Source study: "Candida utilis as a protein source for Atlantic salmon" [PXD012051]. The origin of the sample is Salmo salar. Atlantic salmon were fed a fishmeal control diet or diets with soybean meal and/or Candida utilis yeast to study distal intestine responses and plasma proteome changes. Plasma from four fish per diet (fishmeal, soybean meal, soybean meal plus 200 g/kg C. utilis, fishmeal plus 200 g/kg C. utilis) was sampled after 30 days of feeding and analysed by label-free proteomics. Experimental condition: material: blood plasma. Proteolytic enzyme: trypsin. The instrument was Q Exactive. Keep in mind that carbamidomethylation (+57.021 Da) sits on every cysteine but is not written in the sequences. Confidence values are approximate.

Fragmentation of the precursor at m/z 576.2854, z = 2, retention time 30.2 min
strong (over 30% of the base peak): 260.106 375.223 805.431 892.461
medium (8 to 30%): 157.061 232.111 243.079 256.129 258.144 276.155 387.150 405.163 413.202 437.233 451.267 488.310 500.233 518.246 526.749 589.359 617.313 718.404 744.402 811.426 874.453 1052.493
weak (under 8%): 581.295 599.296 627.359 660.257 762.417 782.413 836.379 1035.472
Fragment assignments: 276.155 = y2 +EK, 375.223 = y3 +V, 488.310 = y4 +L, 589.359 = y5 +T, 718.404 = y6 +E, 805.431 = y7 +S, 892.461 = y8 +S, 1052.493 = y9 +C, 526.749 = y9(2+), 260.106 = b2 +VC, 258.144 = y2-H2O, 874.453 = y8-H2O, 1035.472 = y9-NH3, 232.111 = a2, 405.163 = internal SSET
Rank 1: VCSSETLVEK [99%]
Molecular formula: C47H82N12O19S
Calculated mass: 1150.5540 Da
Error: +2.0 ppm
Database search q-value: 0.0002
Observed mass: 1150.556 Da
Order not shown by the fragments: E9-K10